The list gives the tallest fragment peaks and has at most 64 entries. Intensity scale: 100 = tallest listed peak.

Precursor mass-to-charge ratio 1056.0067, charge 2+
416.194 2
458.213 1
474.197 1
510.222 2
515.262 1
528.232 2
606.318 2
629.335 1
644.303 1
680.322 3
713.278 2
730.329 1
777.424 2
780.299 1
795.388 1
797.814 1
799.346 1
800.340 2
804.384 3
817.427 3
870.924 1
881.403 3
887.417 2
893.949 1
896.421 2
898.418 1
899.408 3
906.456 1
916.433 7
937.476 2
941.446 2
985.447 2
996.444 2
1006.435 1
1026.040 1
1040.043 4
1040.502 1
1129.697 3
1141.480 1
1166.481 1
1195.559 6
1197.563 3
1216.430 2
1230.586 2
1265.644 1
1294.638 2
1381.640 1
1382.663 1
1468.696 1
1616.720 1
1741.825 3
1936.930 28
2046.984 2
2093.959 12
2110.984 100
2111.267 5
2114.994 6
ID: SSPVSQGSSVSLNSNDSAM(ox)LK
Certainty: 0.90
Other candidates: none close
Elemental formula: C84H143N25O36S
Mass error: +6.6 ppm
Cleavages seen: 8 of 20
Order taken from the database: P3-V4, S5-G7, S11-N13, S14-N15, D16-K21
Fragment ions: y6 680.322, y8 881.403, y11 1195.559, y12 1294.638, y13 1381.640, y14 1468.696, y17++ 870.924, y19 1936.930, b8 730.329, b10 916.433, b13 1230.586, b9-H2O 799.346, b9-NH3 800.340, b10-H2O 898.418, b10-NH3 899.408, b11-H2O 985.447, b17-NH3 1616.720, precursor 2110.984

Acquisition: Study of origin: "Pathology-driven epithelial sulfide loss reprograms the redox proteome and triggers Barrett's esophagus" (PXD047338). Source organism: Homo sapiens. The sample: material: esophageal biopsy. Peptides were generated by digestion with trypsin. Instrument: timsTOF Pro 2.